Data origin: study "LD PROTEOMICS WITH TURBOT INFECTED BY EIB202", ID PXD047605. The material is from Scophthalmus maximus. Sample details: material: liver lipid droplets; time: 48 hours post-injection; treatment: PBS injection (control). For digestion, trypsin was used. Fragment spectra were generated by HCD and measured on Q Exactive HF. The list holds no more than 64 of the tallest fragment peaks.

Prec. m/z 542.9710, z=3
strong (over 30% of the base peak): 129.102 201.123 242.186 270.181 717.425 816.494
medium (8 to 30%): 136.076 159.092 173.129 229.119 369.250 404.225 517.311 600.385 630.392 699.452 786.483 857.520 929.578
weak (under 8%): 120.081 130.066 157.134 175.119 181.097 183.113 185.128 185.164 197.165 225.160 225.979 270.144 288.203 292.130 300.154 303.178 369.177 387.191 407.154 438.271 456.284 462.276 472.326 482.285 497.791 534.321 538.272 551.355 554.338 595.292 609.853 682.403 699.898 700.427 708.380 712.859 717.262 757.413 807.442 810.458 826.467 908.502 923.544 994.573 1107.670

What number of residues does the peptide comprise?
13 residues long.

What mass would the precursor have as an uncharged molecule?
Take the m/z, subtract 1.00728, multiply what remains by 3, and you get 1625.891 Da.

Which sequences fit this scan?
LDYQIALQSLH(cam)LR (0.90)

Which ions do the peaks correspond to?
y1 +R (175.119), y2 +L (288.203), y3 +H(cam) (482.285), y5 +SL (682.403), y6 +Q (810.458), y7 +L (923.544), y7++ (462.276), y8 +A (994.573), y8++ (497.791), y9 +I (1107.670), y9++ (554.338), y11++ +YQ (699.898), y12++ +D (757.413), b2 +LD (229.119), y10-NH3++ (609.853), a2 (201.123), Y immonium (136.076)

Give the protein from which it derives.
ATP synthase subunit b (atp5pb, A0A8D3B9J4), residues 189 to 201; it is shared, with other genes numbering 2.

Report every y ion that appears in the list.
y1, y2, y3, y5, y6, y7, y8, y9, y11 and y12.

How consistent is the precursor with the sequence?
The calculated value is m/z 542.9703, and the resulting error is +1.4 ppm.